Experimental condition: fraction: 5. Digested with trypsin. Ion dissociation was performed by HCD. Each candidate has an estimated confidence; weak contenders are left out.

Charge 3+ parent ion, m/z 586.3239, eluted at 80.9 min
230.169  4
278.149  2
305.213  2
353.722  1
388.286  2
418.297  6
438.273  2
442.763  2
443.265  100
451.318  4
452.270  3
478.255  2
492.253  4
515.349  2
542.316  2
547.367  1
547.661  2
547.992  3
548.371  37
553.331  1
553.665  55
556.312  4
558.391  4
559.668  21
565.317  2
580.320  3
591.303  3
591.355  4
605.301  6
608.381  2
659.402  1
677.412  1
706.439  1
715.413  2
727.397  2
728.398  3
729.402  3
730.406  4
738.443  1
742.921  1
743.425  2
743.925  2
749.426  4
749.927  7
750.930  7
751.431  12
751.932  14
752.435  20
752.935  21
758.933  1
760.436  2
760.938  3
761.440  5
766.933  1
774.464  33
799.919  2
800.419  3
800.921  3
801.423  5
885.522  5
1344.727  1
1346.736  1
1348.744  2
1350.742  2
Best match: [TMTpro]-FRPPT[Phospho]PEPK[TMTpro]
Confidence in the match: 98%
Runners-up: -
Mods: a TMTpro tag on the N-terminus, phosphorylation on T5 and a TMTpro tag on K9; Elemental formula: C66[13C]14H128N15[15N]4O22P; Calculated monoisotopic mass: 1755.9570 Da; Mass error: -4.1 ppm; Bond coverage: 5 of 8; Measured neutral mass: 1755.950 Da; Order not fixed by the main ion series: F1-R2, P3-T5
Fragment ions: whole tag at 305.213; b5-H3PO4^2+ at 443.265; y1 at 451.318; b5^2+ at 492.253; y2 at 548.371; precursor-H3PO4^3+ at 553.665; b7-H3PO4^2+ at 556.312; precursor-H2O^3+ at 580.320; b2-NH3 at 591.355; b7^2+ at 605.301; b2 at 608.381; y3-H2O at 659.402; y3 at 677.412; y4 at 774.464; b5-H3PO4 at 885.522